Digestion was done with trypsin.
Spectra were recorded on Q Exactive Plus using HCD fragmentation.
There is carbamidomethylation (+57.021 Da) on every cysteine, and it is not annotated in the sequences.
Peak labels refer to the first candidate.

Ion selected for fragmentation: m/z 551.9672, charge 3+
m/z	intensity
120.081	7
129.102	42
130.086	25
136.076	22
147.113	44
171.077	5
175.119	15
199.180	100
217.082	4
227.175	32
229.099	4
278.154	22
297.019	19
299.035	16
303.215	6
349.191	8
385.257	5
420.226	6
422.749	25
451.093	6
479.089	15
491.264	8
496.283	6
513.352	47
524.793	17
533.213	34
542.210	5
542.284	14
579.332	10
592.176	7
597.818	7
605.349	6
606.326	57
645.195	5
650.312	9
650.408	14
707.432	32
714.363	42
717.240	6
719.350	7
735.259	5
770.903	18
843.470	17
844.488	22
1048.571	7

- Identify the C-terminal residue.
  K = lysine.

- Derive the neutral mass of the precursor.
  1652.880 Da, calculated as (m/z − 1.00728) × 3.

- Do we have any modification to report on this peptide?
  No, none to report.

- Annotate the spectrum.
  147.113 y1 +K, 303.215 y2 +R, 513.352 y4 +PL, 650.408 y5 +H, 707.432 y6 +G, 844.488 y7 +H, 422.749 y7++, 496.283 y8++ +F, 1048.571 y9 +G, 524.793 y9++, 606.326 y10++ +Y, 714.363 y12++ +TD, 770.903 y13++ +L, 227.175 b2 +IL, 129.102 y1-H2O, 130.086 y1-NH3, 597.818 y10-NH3++, 199.180 a2, 217.082 int TD, 120.081 imm(F), 136.076 imm(Y)

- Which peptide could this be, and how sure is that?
  - ILTDYGFHGHPLRK [near certain]

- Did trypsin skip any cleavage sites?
  1 missed, following R13.

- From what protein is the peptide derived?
  NADH-quinone oxidoreductase subunit C (nuoC, Q9A6X2), residues 132 to 145.

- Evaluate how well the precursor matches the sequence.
  Calculated m/z 551.9668 implies an error of +0.6 ppm.